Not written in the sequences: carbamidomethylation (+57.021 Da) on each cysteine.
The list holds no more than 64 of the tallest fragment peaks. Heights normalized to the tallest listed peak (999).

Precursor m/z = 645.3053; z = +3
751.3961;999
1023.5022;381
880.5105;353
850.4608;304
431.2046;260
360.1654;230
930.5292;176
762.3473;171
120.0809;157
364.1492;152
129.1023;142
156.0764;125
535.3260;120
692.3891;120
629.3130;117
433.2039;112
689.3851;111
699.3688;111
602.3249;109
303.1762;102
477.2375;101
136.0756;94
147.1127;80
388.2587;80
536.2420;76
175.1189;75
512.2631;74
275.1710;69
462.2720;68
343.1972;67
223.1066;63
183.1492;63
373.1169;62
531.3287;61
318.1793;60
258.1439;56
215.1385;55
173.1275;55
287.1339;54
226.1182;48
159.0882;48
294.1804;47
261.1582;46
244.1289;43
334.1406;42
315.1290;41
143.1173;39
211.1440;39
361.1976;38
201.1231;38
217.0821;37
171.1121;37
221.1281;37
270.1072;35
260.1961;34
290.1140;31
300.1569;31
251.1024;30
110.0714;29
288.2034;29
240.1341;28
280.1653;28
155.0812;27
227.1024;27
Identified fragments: 147.1127 = y1 | 275.1710 = y2 | 388.2587 = y3 | 535.3260 = y4 | 751.3961 = y6 | 850.4608 = y7 | 244.1289 = b3 | 258.1439 = y2-17 | 226.1182 = b3-18 | 129.1023 = a2 | 270.1072 = int(GPD) | 364.1492 = int(SEF) | 373.1169 = int(PDC) | 477.2375 = int(SEFL) | 120.0809 = F immonium | 136.0756 = Y immonium
Assignment: GVSYTFGPDCVSEFLQK
Confidence in the match: 0.90
Runners-up: none
Modifications: only the fixed ones; Precursor error: +0.7 ppm; Share of listed intensity explained: 39%; Backbone bonds with an ion: 7 of 16; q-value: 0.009; Protein: Serine/threonine-protein phosphatase (PPAR00522_LOCUS22106, A0A7S0VX43); Protein positions: 219-235; Measured neutral mass: 1932.894 Da; Order not fixed by the main ion series: G1-S3, Y4-C10, S12-E13

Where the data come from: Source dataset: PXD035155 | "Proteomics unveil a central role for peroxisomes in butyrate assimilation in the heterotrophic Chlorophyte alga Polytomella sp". The sample derives from Polytomella sp. SAG 198.80. Enzyme used for proteolysis: trypsin. The mass spectrometer was Q Exactive HF.